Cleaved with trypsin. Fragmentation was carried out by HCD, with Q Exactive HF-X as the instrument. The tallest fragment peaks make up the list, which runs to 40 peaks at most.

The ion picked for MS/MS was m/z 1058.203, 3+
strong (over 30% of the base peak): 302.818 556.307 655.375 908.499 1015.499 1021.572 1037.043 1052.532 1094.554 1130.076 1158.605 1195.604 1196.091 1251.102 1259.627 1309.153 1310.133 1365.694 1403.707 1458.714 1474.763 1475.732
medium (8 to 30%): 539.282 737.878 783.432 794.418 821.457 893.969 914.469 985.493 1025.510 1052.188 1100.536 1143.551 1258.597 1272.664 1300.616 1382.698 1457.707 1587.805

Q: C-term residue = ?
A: Lysine (K).

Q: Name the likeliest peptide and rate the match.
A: KENALVQMADASQAQLAMNHLSGQRLYGK
Certainty: confident

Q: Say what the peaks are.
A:
ion	m/z
b(5)-NH3	539.28
b(5)	556.31
b(6)	655.38
y(13)^2	737.88
b(7)	783.43
y(14)^2	794.42
y(7)	821.46
y(16)^2	893.97
y(8)	908.50
b(8)	914.47
y(28)^3	1015.50
y(9)	1021.57
y(19)^2	1037.04
precursor-H2O^3	1052.19
precursor-NH3^3	1052.53
y(20)^2	1094.55
b(10)	1100.54
y(21)^2	1130.08
y(22)^2	1195.60
b(23)-H2O^2	1196.09
y(23)-NH3^2	1251.10
b(12)	1258.60
y(23)^2	1259.63
y(11)	1272.66
y(24)-NH3^2	1300.62
y(24)^2	1309.15
y(25)^2	1365.69
y(12)	1403.71
b(14)	1457.71
y(13)	1474.76